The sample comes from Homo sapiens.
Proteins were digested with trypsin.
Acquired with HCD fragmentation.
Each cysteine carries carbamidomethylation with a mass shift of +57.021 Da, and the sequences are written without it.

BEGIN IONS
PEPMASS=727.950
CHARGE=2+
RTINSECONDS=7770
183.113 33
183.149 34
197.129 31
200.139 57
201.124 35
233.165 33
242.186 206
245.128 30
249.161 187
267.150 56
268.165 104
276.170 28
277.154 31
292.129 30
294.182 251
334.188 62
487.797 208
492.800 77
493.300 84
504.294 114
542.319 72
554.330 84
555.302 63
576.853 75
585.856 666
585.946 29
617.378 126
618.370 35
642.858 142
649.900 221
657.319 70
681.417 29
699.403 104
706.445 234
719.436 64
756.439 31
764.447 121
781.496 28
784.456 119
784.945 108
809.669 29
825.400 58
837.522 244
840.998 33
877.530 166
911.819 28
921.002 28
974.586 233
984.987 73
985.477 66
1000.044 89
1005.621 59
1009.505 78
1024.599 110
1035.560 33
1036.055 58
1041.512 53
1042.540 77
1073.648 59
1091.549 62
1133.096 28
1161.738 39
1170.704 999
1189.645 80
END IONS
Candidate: (carb)-LKPVHGLIFLFK (very strong, 99%)
Mods: carbamylation on the N-terminus
Formula: C73H115N17O14
Calculated mass: 1453.8809 Da
Backbone bonds with an ion: 7 of 11
Organism: Homo sapiens
Order not fixed by the main ion series: G6-I8, F9-L10, F11-K12
Interpreted peaks: y10 = 1170.704, y10²⁺ = 585.856, y2 = 294.182, y7 = 837.522, y8 = 974.586, y11²⁺ = 649.900, y8²⁺ = 487.797, PVHGLI internal = 617.378, PVHGL internal = 504.294, b2-NH3 = 268.165, y4 = 554.330, p-NH3²⁺ = 719.436, PVH internal = 334.188, y9 = 1073.648, b5 = 618.370, PV internal = 197.129, y2-NH3 = 277.154, y2-H2O = 276.170